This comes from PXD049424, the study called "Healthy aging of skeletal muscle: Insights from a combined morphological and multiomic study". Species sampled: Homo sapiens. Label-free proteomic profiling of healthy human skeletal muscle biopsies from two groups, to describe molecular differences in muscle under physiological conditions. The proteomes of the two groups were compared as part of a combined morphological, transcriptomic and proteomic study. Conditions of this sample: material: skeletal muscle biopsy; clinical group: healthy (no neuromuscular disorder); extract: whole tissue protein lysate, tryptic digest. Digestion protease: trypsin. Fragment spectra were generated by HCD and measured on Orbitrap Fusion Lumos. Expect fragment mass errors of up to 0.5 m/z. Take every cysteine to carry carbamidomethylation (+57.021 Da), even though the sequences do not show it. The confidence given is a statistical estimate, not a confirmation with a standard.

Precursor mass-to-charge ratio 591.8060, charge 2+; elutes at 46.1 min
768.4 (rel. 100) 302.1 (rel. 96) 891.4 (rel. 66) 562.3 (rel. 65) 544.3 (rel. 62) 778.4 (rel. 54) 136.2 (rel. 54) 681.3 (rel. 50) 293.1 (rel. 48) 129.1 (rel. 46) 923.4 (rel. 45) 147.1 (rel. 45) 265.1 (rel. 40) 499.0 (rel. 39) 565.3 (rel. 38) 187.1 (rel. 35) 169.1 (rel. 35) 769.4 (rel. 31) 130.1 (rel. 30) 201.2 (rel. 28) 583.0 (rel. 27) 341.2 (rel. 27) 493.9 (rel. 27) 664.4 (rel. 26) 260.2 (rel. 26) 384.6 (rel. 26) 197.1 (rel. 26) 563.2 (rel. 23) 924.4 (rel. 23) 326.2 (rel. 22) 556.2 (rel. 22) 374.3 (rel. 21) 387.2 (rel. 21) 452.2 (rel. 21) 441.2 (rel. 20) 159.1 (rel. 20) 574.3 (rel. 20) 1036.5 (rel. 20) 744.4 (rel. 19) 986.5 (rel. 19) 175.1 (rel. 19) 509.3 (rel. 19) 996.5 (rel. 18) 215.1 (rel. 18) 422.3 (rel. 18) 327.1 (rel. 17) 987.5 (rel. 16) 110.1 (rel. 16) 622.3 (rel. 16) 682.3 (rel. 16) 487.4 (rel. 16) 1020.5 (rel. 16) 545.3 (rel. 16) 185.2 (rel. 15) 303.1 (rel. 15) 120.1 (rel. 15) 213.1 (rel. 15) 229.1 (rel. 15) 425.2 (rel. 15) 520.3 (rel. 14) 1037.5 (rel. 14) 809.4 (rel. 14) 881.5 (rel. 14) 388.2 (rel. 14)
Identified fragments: 147.1: y1, 260.2: y2, 374.3: y3, 487.4: y4, 544.3: y5, 681.3: y6, 341.2: y6^2, 768.4: y7, 881.5: y8, 441.2: y8^2, 996.5: y9, 499.0: y9^2, 556.2: y10^2, 187.1: b2, 302.1: b3, 809.4: b8, 923.4: b9, 1036.5: b10, 129.1: y1-18, 664.4: y6-17, 169.1: b2-18, 159.1: a2, 387.2: a4, 583.0: parent-18^2, 110.1: imm H, 545.3: y5 iso1, 682.3: y6 iso1, 769.4: y7 iso1, 924.4: b9 iso1, 1037.5: b10 iso1
Possible identities: {"ADDISHGLNLK": 0.90}
Modified residues: none; Monoisotopic mass: 1181.6041 Da; Precursor mass error: -5.6 ppm; Protein match: AMP deaminase 1 (AMPD1, P23109); Residues: 589-599; Neutral mass: 1181.597 Da